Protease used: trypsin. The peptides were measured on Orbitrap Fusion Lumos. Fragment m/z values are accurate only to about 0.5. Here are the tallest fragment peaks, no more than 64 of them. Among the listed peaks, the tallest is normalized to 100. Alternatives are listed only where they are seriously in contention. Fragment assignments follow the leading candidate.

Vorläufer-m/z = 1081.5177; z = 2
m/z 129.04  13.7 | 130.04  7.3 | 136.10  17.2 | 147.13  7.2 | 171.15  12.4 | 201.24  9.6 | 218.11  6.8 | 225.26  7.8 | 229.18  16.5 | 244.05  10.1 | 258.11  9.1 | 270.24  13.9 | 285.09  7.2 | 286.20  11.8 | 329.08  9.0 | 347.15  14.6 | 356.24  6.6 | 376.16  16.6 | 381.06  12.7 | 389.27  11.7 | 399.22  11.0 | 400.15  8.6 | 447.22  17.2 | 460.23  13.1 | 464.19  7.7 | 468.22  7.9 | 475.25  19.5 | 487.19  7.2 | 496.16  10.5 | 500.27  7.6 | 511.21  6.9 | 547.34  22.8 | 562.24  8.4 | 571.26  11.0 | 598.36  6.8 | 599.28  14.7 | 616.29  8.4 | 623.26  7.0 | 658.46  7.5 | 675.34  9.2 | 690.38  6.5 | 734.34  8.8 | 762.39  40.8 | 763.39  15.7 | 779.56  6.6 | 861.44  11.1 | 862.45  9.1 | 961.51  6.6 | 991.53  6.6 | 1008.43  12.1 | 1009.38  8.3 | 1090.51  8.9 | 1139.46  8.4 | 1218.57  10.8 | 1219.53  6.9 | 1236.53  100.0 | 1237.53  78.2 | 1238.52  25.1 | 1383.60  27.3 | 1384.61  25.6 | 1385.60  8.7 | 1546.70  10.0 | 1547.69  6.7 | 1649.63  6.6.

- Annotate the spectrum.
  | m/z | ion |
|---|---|
| 129.04 | y1-H2O |
| 136.10 | imm. Y |
| 147.13 | y1 |
| 171.15 | b2 |
| 258.11 | y2-H2O |
| 270.24 | b3 |
| 381.06 | b4-H2O |
| 389.27 | y3 |
| 399.22 | b4 |
| 460.23 | y4 |
| 496.16 | b5-NH3 |
| 547.34 | y5 |
| 598.36 | b6-H2O |
| 599.28 | b6-NH3 |
| 616.29 | b6 |
| 658.46 | y6-NH3 |
| 675.34 | y6 |
| 762.39 | y7 |
| 763.39 | y7 M+1 |
| 779.56 | b7 |
| 861.44 | y8 |
| 991.53 | y9-NH3 |
| 1008.43 | y9 |
| 1009.38 | y9 M+1 |
| 1139.46 | y10 |
| 1218.57 | y11-H2O |
| 1236.53 | y11 |
| 1237.53 | y11 M+1 |
| 1383.60 | y12 or b12-NH3 |
| 1546.70 | y13 |
| 1547.69 | y13 M+1 |
| 1649.63 | y14 |

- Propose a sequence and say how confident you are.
  * LGVENCYFPMFVSQSALEK 99%

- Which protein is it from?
  Bifunctional glutamate/proline--tRNA ligase (EPRS1, P07814), residues 1071 to 1089.